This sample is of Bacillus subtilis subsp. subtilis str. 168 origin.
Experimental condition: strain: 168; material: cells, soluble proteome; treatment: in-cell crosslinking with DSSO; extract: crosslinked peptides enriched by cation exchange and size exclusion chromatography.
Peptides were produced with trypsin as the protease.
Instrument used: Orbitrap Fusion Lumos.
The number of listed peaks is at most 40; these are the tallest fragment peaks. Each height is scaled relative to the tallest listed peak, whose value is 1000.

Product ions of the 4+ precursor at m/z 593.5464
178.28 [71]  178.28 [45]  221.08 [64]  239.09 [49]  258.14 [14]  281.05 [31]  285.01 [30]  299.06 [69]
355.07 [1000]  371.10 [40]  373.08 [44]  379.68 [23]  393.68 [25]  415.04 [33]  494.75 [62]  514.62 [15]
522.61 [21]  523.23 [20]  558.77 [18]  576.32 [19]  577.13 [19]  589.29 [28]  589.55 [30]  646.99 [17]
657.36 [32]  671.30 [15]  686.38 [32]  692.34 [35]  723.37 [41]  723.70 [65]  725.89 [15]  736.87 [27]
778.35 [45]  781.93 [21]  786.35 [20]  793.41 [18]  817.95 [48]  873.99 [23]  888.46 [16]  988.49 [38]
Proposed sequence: [Gln->pyro-Glu]-QALHSEHLSFIHPLTQENMR, probability 0.90
Elemental formula: C104H159N31O31S
Cleavages seen: 5 of 19
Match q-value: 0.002
Precursor neutral mass: 2370.156 Da
Residues the ladder does not order: Q1-H4, S5-H7, S9-H12, P13-L14, T15-R20
Assigned peaks:
| m/z | ion |
|---|---|
| 393.68 | b(7)(2+) |
| 494.75 | y(8)(2+) |
| 589.29 | parent-17(4+) |
| 589.55 | parent-17(4+)+i |
| 646.99 | y(16)(3+) |
| 692.34 | b(12)(2+) |
| 736.87 | y(12)(2+) |
| 778.35 | y(6) |
| 786.35 | b(7) |
| 793.41 | y(13)(2+) |
| 988.49 | y(8) |